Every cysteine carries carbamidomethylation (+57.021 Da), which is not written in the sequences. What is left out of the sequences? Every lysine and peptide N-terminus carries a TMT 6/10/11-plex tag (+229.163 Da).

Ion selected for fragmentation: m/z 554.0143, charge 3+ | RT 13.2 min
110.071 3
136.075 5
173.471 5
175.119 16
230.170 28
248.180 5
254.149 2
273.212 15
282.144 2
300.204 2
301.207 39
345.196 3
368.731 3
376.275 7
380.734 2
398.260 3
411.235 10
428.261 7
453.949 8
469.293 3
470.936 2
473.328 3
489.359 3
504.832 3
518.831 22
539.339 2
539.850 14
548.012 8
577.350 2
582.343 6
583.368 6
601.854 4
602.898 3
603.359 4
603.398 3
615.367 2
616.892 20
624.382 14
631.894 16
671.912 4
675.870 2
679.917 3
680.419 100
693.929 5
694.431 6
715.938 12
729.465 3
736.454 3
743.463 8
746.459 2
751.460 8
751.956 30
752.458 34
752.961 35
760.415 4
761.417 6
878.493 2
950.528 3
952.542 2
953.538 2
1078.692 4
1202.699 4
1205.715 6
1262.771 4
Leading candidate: APPSPKPVPGVR, probability 99%
Chemical formula: C71[13C]8H132N18[15N]2O18; Share of listed intensity explained: 62%; Backbone bonds with an ion: 8 of 11; Observed mass: 1659.021 Da
Annotated peaks: 175.119 -> y1+, 428.261 -> y4+, 624.382 -> y6+, 1078.692 -> y8+, 539.850 -> y8++, 583.368 -> y9++, 1262.771 -> y10+, 631.894 -> y10++, 680.419 -> y11++, 453.949 -> y11+++, 301.207 -> b1+, 398.260 -> b2+, 582.343 -> b4+, 518.831 -> b6++, 616.892 -> b8++, 693.929 -> b10++, 743.463 -> b11++, 411.235 -> y4-NH3+, 671.912 -> y11-NH3++, 273.212 -> a1+, 548.012 -> prec-H2O+++, 254.149 -> internal VPG, 282.144 -> internal PPS, 736.454 -> internal PPSPK, 230.170 -> tag ion, 694.431 -> b10++ iso1

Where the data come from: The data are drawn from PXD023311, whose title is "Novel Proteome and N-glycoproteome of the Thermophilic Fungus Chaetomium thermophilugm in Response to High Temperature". organism=Thermochaetoides thermophila. Recorded for this sample: strain: CGMCC 3.17990; material: mycelium; medium: CCM medium; time: 3 days growth; temperature: 30, 50 and 55 °C mixed in one TMT set; fraction: 15. Proteolysis: trypsin. The fragmentation method was HCD, and the measurements were made on Q Exactive Plus.